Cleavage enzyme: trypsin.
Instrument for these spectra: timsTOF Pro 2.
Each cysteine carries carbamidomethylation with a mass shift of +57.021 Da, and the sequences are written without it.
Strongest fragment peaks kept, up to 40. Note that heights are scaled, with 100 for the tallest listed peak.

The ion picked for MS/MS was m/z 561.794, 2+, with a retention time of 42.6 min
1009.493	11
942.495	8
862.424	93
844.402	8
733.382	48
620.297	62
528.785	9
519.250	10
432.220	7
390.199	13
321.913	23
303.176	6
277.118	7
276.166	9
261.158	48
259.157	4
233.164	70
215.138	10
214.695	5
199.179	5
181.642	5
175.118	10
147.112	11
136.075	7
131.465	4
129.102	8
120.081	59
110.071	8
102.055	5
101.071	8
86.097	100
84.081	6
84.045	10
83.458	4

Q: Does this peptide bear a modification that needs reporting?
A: No, none to report.

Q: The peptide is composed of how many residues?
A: Residues: 9.

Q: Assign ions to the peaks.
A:
175.118  y1
303.176  y2
432.220  y3
519.250  y4
620.297  y5
733.382  y6
862.424  y7
1009.493  y8
261.158  b2
390.199  b3
233.164  a2
215.138  int IT
277.118  int FE
84.045  imm E-H2O
86.097  imm L/I
101.071  imm Q
102.055  imm E
120.081  imm F

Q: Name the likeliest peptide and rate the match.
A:
- LFEITSEQR (very strong, 99%)

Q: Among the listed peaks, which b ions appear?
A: b2 and b3.

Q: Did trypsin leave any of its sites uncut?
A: There are none.

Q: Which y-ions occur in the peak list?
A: y1, y2, y3, y4, y5, y6, y7 and y8.

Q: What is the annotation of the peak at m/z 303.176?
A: The peak at m/z 303.176 is y2: the last 2 residues (QR), charge 1+.